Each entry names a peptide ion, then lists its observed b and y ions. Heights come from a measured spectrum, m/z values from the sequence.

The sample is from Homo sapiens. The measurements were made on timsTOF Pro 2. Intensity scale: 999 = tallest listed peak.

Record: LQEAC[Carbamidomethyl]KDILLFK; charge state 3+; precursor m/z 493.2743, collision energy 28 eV
294.1812  895 [y2]
371.1925  337 [b3]
407.2653  545 [y3]
479.7368  156 [b8^2+]
518.7966  519 [y8^2+]
520.3494  519 [y4]
554.3152  934 [y9^2+]
602.2603  130 [b5]
618.8365  999 [y10^2+]
633.4334  130 [y5]
682.8658  272 [y11^2+]
748.4603  688 [y6]
876.5553  350 [y7]
1036.5859  143 [y8]

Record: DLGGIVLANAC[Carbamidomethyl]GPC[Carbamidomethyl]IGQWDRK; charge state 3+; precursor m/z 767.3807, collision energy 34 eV
229.1183  700 [b2]
286.1397  277 [b3]
303.2139  233 [y2]
343.1612  999 [b4]
418.2408  211 [y3]
456.2453  394 [b5]
531.7611  73 [y8^2+]
555.3137  190 [b6]
580.2875  489 [y9^2+]
604.3202  73 [y4]
608.7982  365 [y10^2+]
668.3978  80 [b7]
688.8135  190 [y11^2+]
724.3321  357 [y12^2+]
732.3787  226 [y5]
739.4349  299 [b8]
789.4002  314 [y6]
816.8721  211 [y14^2+]
873.4141  539 [y15^2+]
922.9484  503 [y16^2+]
979.4904  168 [y17^2+]
1008.0011  73 [y18^2+]
1036.5118  809 [y19^2+]
1159.5677  211 [y9]
1216.5891  335 [y10]
1376.6198  73 [y11]
1447.6569  87 [y12]
1561.6998  204 [y13]
1632.7369  80 [y14]

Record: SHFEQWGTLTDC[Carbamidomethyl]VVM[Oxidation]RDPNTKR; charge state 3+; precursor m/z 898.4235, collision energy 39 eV
225.0982  990 [b2]
372.1666  102 [b3]
501.2092  700 [b4]
615.3573  529 [y5]
629.2678  393 [b5]
696.3477  341 [y11^2+]
753.8612  999 [y12^2+]
781.3406  444 [b13^2+]
815.3471  94 [b6]
904.3926  256 [b15^2+]
911.4509  273 [y15^2+]
939.9617  384 [y16^2+]
1033.0013  128 [y17^2+]
1033.5208  111 [y8]
1039.9565  632 [b17^2+]
1097.0306  102 [y18^2+]
1161.5519  410 [y19^2+]
1235.0861  376 [y20^2+]
1260.0757  85 [b21^2+]
1391.6882  350 [y11]

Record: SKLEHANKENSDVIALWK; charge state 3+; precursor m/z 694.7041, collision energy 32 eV
329.2183  256 [b3]
333.1921  280 [y2]
446.2762  134 [y3]
454.7511  280 [b8^2+]
458.2609  268 [b4]
519.2723  999 [b9^2+]
576.2938  901 [b10^2+]
595.3198  560 [b5]
619.8098  634 [b11^2+]
630.3973  268 [y5]
666.3569  366 [b6]
708.8777  256 [y12^2+]
726.8575  816 [b13^2+]
729.4658  341 [y6]
744.3963  719 [y13^2+]
780.3999  341 [b7]
812.9257  597 [y14^2+]
818.9181  634 [b15^2+]
844.4927  268 [y7]
875.4601  122 [b16^2+]
877.4470  426 [y15^2+]
908.4948  146 [b8]
931.5247  122 [y8]
933.9891  256 [y16^2+]
1045.5676  292 [y9]

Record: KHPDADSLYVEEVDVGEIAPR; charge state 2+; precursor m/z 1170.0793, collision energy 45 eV
456.2929  87 [y4]
478.2408  999 [b4]
642.3569  182 [y6]
664.3049  799 [b6]
741.4254  113 [y7]
864.4210  330 [b8]
1084.5634  235 [y10]
1475.7377  200 [y13]

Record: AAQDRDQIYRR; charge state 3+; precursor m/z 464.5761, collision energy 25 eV
368.2166  999 [y5^2+]
425.7301  240 [y6^2+]
494.2834  338 [y3]
503.7807  147 [y7^2+]
542.2681  49 [b5]
561.2941  181 [y8^2+]
609.3047  475 [b10^2+]
625.3234  220 [y9^2+]
657.2951  343 [b6]
660.8420  191 [y10^2+]
785.3536  255 [b7]
1061.5011  299 [b9]

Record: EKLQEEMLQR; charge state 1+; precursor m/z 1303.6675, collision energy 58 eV
547.3021  483 [y4]
676.3447  999 [y5]
805.3873  400 [y6]
1129.5558  733 [b9]
1174.6249  500 [y9]

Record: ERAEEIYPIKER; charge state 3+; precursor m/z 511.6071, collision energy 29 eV
286.1510  200 [b2]
321.7003  248 [y5^2+]
432.2565  456 [y3]
486.2307  999 [b4]
545.3406  456 [y4]
615.2733  671 [b5]
642.3933  879 [y5]
728.3574  232 [b6]
805.4567  304 [y6]
891.4207  488 [b7]

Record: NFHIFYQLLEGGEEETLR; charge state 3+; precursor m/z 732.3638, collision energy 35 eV
288.2030  116 [y2]
389.2507  302 [y3]
399.1775  500 [b3]
475.7296  546 [b7^2+]
512.2616  523 [b4]
518.2933  290 [y4]
532.2716  801 [b8^2+]
647.3359  999 [y5]
659.3300  128 [b5]
776.3785  709 [y6]
822.3933  476 [b6]
833.4000  488 [y7]
890.4214  325 [y8]
950.4519  616 [b7]
1019.4640  267 [y9]
1063.5360  116 [b8]
1132.5481  116 [y10]

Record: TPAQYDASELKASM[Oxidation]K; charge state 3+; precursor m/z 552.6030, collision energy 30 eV
381.1802  464 [y3]
452.2173  293 [y4]
490.7577  999 [y9^2+]
548.2712  414 [y10^2+]
580.3123  686 [y5]
629.8029  636 [y11^2+]
676.2937  313 [b6]
693.3964  666 [y6]
747.3308  111 [b7]
777.8771  484 [y14^2+]
909.4710  504 [y8]
1095.5350  222 [y10]
1258.5984  525 [y11]

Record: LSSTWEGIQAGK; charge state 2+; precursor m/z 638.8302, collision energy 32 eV
275.1714  229 [y3]
389.2031  209 [b4]
403.2299  437 [y4]
516.3140  120 [y5]
573.3355  999 [y6]
575.2824  40 [b5]
702.3781  662 [y7]
761.3464  169 [b7]
888.4574  538 [y8]
989.5051  229 [y9]
1076.5371  365 [y10]
1163.5691  132 [y11]

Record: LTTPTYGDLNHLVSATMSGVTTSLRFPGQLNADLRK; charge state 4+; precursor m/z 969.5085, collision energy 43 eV
416.2980  110 [y3]
556.3146  999 [y10^2+]
607.2960  460 [b11^2+]
663.8381  250 [b12^2+]
734.3719  230 [b7]
909.0051  769 [y16^2+]
987.0500  330 [y18^2+]
1030.5660  939 [y19^2+]
1080.5358  300 [b21^2+]
1146.6101  490 [y21^2+]
1174.5756  450 [b23^2+]
1225.6447  470 [y23^2+]
1275.1788  370 [y24^2+]